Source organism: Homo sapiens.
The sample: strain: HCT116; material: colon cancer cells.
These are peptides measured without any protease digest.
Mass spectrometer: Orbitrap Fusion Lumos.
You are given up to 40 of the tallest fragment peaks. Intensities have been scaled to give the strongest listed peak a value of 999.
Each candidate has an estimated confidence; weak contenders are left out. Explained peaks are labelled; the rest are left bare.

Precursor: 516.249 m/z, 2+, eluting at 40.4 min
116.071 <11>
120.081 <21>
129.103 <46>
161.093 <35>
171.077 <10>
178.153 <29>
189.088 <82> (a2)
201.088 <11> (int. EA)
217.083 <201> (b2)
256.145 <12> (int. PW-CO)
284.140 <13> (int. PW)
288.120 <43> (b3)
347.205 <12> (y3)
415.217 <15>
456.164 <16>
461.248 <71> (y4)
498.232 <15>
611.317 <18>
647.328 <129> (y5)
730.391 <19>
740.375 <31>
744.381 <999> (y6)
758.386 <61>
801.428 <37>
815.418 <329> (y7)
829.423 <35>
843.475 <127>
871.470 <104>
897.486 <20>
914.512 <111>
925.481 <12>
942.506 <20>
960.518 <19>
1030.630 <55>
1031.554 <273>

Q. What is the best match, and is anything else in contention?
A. SEAPWNTRA
Probability: 99%

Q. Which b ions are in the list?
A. b2 and b3.

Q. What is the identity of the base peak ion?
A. Assignment for m/z 744.381: y6, i.e. the last 6 residues (PWNTRA), charge 1+.

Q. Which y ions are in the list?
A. y3, y4, y5, y6 and y7.

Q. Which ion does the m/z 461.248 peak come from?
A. m/z 461.248 is y4: the last 4 residues (NTRA), charge 1+.